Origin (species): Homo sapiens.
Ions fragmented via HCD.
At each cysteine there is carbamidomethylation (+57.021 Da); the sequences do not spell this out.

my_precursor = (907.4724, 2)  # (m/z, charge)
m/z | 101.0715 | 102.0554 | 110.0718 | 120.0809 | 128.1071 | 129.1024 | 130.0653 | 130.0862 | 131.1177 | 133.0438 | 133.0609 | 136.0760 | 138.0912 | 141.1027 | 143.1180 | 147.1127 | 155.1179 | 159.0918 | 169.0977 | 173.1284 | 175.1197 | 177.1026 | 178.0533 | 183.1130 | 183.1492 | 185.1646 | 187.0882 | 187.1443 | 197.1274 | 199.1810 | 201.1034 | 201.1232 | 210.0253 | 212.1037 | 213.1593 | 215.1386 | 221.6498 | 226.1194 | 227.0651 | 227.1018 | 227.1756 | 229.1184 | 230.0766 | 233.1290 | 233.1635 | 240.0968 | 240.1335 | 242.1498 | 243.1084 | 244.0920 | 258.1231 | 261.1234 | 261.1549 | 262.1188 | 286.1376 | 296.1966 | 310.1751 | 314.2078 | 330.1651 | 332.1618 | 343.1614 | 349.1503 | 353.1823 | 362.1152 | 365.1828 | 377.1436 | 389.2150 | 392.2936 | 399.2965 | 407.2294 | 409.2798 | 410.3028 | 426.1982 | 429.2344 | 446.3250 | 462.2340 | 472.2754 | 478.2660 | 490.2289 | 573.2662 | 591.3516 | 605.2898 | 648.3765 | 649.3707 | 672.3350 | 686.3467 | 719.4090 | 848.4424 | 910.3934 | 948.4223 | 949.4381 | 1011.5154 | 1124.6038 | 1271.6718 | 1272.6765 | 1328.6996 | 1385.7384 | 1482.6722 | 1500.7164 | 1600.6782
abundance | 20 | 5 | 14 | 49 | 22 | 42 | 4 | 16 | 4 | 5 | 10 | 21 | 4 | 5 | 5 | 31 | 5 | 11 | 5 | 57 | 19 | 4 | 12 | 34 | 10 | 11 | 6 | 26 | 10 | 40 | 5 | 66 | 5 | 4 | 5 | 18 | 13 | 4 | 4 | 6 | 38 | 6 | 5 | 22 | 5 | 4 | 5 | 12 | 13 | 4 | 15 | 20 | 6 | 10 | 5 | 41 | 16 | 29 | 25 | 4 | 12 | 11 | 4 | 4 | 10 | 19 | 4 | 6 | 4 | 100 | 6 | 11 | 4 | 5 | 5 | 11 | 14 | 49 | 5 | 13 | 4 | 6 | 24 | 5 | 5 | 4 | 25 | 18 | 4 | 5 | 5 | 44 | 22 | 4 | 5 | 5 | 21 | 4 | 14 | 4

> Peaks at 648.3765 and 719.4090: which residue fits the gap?
The spacing of 71.0325 matches alanine (A), whose residue mass is 71.0371.

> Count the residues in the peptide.
17 residues.

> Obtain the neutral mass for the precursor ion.
The expression (m/z − 1.00728) × 2 evaluates to 1812.930 Da.

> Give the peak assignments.
imm. E (102.0554) | imm. F (120.0809) | y_1-H2O (129.1024) | y_1-NH3 (130.0862) | imm. Y (136.0760) | internal AP-CO (141.1027) | y_1 (147.1127) | internal AP (169.0977) | a_2 (173.1284) | b_2-H2O (183.1130) | internal TL-CO (187.1443) | internal TL-H2O (197.1274) | b_2 (201.1232) | internal TL (215.1386) | internal LD (229.1184) | internal DGG (230.0766) | internal PY-CO (233.1290) | internal AGL (242.1498) | internal PY (261.1234) | internal GGF (262.1188) | internal LDG (286.1376) | b_3-H2O (296.1966) | y_2 (310.1751) | b_3 (314.2078) | internal TLD (330.1651) | internal APY (332.1618) | internal LDGG (343.1614) | internal DGGF (377.1436) | y_3 (407.2294) | b_4 (429.2344) | y_4 (478.2660) | y_5 (591.3516) | y_6 (648.3765) | b_7-H2O (672.3350) | y_7 (719.4090) | y_8 (848.4424) | y_9 (1011.5154) | y_10 (1124.6038) | y_11 (1271.6718) | y_11 isotope (1272.6765) | y_12 (1328.6996)

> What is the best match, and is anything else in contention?
VTLDGGFIYEAGLAPYK
Match confidence: 99%

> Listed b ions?
b2, b3 and b4.